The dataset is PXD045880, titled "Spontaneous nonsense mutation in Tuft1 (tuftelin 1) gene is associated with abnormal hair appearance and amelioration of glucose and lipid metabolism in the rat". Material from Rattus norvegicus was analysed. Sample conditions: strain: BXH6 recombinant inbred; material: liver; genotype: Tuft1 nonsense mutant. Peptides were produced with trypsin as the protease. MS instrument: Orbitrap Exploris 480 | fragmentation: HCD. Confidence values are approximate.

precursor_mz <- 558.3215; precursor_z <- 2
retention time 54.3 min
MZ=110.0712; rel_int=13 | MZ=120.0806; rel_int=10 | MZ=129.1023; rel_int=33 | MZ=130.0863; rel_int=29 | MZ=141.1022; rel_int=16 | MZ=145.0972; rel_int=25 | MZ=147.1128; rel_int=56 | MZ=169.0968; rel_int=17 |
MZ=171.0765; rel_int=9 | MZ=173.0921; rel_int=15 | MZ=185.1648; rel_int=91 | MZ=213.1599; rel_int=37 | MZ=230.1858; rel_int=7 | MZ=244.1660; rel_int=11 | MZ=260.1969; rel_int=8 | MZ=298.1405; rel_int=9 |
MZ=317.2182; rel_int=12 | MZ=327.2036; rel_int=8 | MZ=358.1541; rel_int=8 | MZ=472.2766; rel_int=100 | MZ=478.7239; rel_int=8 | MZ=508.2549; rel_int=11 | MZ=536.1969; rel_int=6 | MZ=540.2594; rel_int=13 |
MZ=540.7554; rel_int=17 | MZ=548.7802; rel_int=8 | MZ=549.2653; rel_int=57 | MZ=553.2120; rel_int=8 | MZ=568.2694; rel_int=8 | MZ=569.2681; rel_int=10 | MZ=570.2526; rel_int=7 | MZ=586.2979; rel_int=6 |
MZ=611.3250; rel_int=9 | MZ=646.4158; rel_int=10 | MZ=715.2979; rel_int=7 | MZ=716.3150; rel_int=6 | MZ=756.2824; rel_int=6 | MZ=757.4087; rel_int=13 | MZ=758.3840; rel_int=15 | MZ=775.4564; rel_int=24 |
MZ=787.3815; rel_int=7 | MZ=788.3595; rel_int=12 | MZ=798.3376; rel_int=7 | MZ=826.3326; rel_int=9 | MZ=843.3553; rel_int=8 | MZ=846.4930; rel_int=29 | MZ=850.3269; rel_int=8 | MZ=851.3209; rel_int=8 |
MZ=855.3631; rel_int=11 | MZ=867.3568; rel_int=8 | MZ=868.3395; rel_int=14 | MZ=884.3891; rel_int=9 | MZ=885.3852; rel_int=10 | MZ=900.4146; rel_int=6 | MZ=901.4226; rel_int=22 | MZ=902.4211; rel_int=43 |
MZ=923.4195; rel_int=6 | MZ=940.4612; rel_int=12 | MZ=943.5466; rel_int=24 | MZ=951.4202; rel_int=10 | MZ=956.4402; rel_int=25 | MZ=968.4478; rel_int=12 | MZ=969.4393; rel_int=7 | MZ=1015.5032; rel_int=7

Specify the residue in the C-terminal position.
Lysine [K].

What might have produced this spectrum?
TAPAEVSSIIK - confident, 99%

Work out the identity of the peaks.
129.10 y1-H2O+, 130.09 y1-NH3+, 145.10 a2+, 147.11 y1+, 173.09 b2+, 260.20 y2+, 298.14 PAE internal, 472.28 y9++, 646.42 y6+, 775.46 y7+, 846.49 y8+, 943.55 y9+